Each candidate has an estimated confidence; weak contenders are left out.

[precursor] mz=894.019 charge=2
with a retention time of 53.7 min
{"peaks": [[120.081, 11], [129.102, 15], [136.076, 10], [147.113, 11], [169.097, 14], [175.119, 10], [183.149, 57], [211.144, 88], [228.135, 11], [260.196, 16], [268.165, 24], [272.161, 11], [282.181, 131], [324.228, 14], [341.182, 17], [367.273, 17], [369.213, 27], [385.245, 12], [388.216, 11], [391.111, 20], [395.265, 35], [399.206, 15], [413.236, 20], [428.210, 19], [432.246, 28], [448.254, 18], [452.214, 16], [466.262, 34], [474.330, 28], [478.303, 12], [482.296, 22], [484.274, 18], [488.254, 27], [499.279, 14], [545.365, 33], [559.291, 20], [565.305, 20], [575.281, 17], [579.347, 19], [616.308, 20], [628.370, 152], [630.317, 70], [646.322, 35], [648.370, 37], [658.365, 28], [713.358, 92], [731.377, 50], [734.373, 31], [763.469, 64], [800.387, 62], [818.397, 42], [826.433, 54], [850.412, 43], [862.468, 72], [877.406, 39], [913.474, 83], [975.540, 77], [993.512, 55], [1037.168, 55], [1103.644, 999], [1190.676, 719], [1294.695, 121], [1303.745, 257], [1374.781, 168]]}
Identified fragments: 120.081 imm. F, 129.102 y1-18, 147.113 y1, 183.149 int. PL-28, 211.144 int. PL, 260.196 y2, 272.161 a3, 282.181 int. PLA, 341.182 int. PSGV, 369.213 int. ALSP, 385.245 a4, 395.265 int. PLAL, 413.236 b4, 466.262 b5-18, 474.330 y4, 482.296 int. PLALS, 484.274 b5, 545.365 y5, 579.347 b6-18, 763.469 y7, 1103.644 y11, 1190.676 y12, 1303.745 y13, 1374.781 y14
Candidate sequences:
1. TTPLALSPSGVFAATIIK, 99%
Cleavages seen: 9 of 17
Precursor neutral mass: 1786.023 Da
Order taken from the database: T1-L4, P8-V11, F12-A13, T15-I16

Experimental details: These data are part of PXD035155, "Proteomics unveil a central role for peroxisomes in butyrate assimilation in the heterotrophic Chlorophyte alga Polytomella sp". Sample organism: Polytomella sp. SAG 198.80. Conditions of this sample: strain: SAG 198.80; material: cells; medium: HAP medium with acetate (1 gC/L); time: exponential growth phase. Digested with trypsin. Data were collected on Q Exactive HF.